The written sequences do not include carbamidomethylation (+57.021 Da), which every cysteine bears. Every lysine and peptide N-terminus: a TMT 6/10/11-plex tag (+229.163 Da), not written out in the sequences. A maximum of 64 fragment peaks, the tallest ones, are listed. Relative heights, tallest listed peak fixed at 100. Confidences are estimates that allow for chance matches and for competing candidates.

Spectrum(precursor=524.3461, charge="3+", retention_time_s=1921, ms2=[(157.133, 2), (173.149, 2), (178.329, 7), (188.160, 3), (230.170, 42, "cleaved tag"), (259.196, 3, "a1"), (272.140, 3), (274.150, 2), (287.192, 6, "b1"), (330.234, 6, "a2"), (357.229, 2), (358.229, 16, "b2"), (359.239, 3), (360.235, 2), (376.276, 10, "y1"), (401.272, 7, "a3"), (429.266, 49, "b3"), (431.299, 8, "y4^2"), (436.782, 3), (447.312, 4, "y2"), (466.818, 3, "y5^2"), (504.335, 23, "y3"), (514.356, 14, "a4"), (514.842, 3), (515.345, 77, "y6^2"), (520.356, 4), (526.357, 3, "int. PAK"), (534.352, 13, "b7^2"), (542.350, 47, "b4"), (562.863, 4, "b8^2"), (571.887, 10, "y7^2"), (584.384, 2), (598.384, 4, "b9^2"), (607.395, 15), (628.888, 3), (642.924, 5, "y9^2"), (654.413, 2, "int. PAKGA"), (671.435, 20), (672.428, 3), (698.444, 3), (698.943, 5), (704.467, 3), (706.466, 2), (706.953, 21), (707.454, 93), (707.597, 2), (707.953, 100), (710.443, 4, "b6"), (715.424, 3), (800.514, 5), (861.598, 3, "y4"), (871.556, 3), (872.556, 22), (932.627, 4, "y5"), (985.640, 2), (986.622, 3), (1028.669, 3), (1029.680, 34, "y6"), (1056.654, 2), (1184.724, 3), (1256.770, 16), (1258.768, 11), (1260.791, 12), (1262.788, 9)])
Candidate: GAAIPAKGAK
Confidence in the match: almost certain, 99%
Chemical formula: C63[13C]12H130N15[15N]3O17; Calculated monoisotopic mass: 1570.0175 Da; Precursor error: -0.7 ppm; Matched intensity: 50%; Order not shown by the fragments: none

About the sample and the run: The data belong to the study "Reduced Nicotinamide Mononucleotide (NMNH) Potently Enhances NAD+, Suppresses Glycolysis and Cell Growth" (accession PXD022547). The biological source of the sample is Homo sapiens. Proteolysis: trypsin. Instrument used: Orbitrap Fusion Lumos. Fragmentation used: HCD.